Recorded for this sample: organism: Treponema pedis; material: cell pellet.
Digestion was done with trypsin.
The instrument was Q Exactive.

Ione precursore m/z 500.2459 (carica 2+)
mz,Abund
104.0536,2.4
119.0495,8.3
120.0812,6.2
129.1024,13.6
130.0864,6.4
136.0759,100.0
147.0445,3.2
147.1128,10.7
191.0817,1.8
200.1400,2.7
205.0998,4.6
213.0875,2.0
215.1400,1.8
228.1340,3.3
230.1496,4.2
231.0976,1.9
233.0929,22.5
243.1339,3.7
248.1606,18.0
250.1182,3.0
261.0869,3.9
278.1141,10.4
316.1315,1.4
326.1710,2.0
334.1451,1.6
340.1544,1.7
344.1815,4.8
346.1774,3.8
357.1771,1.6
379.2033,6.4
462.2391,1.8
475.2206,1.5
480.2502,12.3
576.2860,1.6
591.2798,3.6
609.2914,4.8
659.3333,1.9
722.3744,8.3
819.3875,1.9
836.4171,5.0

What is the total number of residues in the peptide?
8 amino acid residues.

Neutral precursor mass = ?
By the relation M = (m/z − 1.00728) × 2, M is 998.477 Da.

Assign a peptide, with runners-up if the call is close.
YNLETMTK
Reliability: secure, 99%

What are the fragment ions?
147.1128 = y1, 248.1606 = y2, 379.2033 = y3, 480.2502 = y4, 609.2914 = y5, 722.3744 = y6, 836.4171 = y7, 278.1141 = b2, 129.1024 = y1-H2O, 130.0864 = y1-NH3, 230.1496 = y2-H2O, 462.2391 = y4-H2O, 591.2798 = y5-H2O, 819.3875 = y7-NH3, 261.0869 = b2-NH3, 250.1182 = a2, 200.1400 = int. NL-CO, 213.0875 = int. ET-H2O, 215.1400 = int. LE-CO, 228.1340 = int. NL, 231.0976 = int. ET, 243.1339 = int. LE, 316.1315 = int. TMT-H2O, 326.1710 = int. LET-H2O, 334.1451 = int. TMT, 344.1815 = int. LET, 357.1771 = int. NLE, 475.2206 = int. LETM, 104.0536 = imm M, 136.0759 = imm Y

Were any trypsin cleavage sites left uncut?
No missed cleavages.

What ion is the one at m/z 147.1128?
m/z 147.1128 = y1; the last residue (K), charge 1+.

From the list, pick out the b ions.
b2.